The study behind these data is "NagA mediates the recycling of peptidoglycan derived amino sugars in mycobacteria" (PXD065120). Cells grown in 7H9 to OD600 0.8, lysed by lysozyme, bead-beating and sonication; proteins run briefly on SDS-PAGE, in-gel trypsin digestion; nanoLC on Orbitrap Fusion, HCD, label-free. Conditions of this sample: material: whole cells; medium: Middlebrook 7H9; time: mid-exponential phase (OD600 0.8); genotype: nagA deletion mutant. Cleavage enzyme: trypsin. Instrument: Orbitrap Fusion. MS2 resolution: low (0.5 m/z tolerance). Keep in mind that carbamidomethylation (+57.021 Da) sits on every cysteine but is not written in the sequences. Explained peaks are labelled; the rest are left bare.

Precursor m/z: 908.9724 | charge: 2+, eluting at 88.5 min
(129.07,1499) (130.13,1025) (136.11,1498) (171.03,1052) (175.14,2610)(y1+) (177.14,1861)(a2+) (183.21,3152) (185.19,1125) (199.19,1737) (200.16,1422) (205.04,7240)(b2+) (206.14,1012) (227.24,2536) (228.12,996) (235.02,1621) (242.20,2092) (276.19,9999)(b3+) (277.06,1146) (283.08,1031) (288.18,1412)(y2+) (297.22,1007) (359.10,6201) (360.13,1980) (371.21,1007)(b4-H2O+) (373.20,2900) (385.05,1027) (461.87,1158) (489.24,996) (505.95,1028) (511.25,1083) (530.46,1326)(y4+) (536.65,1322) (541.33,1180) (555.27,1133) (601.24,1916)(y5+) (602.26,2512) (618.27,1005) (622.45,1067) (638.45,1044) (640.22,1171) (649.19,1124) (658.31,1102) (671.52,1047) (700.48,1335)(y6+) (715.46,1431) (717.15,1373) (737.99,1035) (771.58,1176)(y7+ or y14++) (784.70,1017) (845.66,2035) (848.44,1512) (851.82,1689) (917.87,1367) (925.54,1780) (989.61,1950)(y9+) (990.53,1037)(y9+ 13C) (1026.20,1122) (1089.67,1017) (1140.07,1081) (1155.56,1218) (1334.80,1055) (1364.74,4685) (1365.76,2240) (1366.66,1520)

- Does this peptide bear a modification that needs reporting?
  Yes; oxidation on M10.

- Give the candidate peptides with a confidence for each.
  GFAIPINDAM[+15.9949]AVANQIR
Confidence in the match: 0.99